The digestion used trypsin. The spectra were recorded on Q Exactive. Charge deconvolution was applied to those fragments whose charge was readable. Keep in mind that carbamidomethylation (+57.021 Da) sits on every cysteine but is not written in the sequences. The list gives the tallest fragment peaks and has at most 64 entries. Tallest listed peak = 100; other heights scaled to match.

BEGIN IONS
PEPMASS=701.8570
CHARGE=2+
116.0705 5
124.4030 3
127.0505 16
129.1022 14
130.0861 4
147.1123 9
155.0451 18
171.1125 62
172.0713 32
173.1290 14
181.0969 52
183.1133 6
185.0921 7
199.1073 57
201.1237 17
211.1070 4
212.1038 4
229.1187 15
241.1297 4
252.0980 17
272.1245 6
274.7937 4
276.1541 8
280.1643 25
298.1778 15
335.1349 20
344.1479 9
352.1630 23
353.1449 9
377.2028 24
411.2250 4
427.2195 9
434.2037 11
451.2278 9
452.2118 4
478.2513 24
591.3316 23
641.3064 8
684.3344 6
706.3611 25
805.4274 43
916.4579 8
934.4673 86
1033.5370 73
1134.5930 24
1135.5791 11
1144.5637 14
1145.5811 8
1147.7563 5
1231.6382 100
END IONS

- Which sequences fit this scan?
  GNPTVEVDLTTEK (99%)

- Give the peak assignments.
  * 129.1022 = y1-H2O
* 130.0861 = y1-NH3
* 147.1123 = y1
* 155.0451 = b2-NH3
* 171.1125 = PT-CO internal
* 172.0713 = b2
* 173.1290 = TV-CO internal
* 181.0969 = PT-H2O internal
* 183.1133 = TV-H2O internal
* 199.1073 = PT internal
* 201.1237 = TV internal
* 211.1070 = VE-H2O internal
* 212.1038 = NP internal
* 229.1187 = VE internal
* 241.1297 = a3
* 252.0980 = b3-NH3
* 276.1541 = y2
* 280.1643 = PTV-H2O internal
* 298.1778 = PTV internal
* 352.1630 = b4-H2O
* 353.1449 = b4-NH3
* 377.2028 = y3
* 427.2195 = PTVE internal
* 451.2278 = b5-H2O
* 452.2118 = b5-NH3
* 478.2513 = y4
* 591.3316 = y5
* 706.3611 = y6
* 805.4274 = y7
* 916.4579 = y8-H2O
* 934.4673 = y8
* 1033.5370 = y9
* 1134.5930 = y10
* 1231.6382 = y11

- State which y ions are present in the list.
  y1, y2, y3, y4, y5, y6, y7, y8, y9, y10 and y11.

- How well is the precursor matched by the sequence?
  Taking 701.8566 as the calculated m/z, the error equals +0.5 ppm.

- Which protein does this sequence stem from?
  phosphopyruvate hydratase (DASC09_020680, A0AAV5QIS0, Saccharomycopsis crataegensis), residues 16 to 28.

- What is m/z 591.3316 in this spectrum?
  That peak, m/z 591.3316, is y5: the last 5 residues (LTTEK), charge 1+.